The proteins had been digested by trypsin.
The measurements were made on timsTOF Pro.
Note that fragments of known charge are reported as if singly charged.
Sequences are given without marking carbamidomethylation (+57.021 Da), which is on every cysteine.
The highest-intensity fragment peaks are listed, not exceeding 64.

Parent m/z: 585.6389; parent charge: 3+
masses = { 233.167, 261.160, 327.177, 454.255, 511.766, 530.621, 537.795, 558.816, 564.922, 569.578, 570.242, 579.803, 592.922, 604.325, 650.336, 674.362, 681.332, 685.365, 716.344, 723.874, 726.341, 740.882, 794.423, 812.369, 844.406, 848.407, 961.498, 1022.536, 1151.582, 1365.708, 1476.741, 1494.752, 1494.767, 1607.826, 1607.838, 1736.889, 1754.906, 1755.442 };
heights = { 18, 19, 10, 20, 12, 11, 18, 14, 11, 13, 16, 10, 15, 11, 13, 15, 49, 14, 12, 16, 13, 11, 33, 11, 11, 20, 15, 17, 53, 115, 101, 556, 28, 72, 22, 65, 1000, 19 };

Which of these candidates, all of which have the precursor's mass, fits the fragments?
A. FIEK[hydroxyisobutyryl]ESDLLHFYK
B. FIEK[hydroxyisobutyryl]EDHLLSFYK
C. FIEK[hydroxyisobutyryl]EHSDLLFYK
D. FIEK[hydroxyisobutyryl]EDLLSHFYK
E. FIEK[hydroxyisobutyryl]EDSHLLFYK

D, sequence FIEK[hydroxyisobutyryl]EDLLSHFYK. Series b and y, matched ions: 8 for A, 10 for B, 8 for C, 14 for D and 10 for E.

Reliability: 90%
Peak identities: a2 = 233.167, b2 = 261.160, y7^2 = 454.255, y8^2 = 511.766, b8^2 = 537.795, b4 = 604.325, y10-18^2 = 674.362, y5 = 681.332, b5-17 = 716.344, y6 = 794.423, b6 = 848.407, b7 = 961.498, y8 = 1022.536, y9 = 1151.582, y10 = 1365.708, y11-18 = 1476.741, y11 = 1494.752, y12 = 1607.826, parent = 1754.906